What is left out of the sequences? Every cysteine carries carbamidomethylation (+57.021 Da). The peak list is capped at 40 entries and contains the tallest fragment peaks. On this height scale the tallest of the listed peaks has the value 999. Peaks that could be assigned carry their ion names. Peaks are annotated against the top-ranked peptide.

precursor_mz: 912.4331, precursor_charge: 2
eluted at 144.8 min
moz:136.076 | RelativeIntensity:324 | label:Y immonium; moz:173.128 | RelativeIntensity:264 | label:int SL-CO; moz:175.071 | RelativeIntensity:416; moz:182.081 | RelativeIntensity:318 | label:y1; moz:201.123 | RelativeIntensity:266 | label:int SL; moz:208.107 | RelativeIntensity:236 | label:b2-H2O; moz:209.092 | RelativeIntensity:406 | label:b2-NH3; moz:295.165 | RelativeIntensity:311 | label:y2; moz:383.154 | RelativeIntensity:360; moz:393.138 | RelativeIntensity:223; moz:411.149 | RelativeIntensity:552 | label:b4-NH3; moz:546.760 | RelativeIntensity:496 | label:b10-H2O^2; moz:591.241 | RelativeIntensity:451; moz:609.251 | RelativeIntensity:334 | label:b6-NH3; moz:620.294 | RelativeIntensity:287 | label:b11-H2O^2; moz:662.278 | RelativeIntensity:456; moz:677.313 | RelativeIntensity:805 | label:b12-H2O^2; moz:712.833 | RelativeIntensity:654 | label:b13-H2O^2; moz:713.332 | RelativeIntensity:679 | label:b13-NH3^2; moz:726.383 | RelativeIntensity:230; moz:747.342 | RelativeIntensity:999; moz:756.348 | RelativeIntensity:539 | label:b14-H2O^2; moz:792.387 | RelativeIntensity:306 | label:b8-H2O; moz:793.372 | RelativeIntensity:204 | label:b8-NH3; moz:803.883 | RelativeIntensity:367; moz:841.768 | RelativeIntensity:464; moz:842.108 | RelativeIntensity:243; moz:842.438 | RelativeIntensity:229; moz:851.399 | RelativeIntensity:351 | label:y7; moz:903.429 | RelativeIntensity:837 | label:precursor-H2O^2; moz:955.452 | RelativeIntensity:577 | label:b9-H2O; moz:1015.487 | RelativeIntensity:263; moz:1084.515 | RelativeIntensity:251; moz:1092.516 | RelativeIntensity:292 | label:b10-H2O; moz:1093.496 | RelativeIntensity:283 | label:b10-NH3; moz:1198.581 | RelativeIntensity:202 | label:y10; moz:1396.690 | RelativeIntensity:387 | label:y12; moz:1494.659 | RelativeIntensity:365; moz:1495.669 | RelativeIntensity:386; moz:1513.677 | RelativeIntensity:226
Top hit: QPDSPTALYHFNASLY (good)
PTMs: none
Molecular formula: C84H118N20O26
Calculated mass: 1822.8526 Da
Matched intensity: 63%
Source protein: Myb-binding protein 1A (MYBBP1A, Q9BQG0)
Species: Homo sapiens
Precursor neutral mass: 1822.852 Da

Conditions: Organism: Homo sapiens. Spectra were acquired by HCD fragmentation.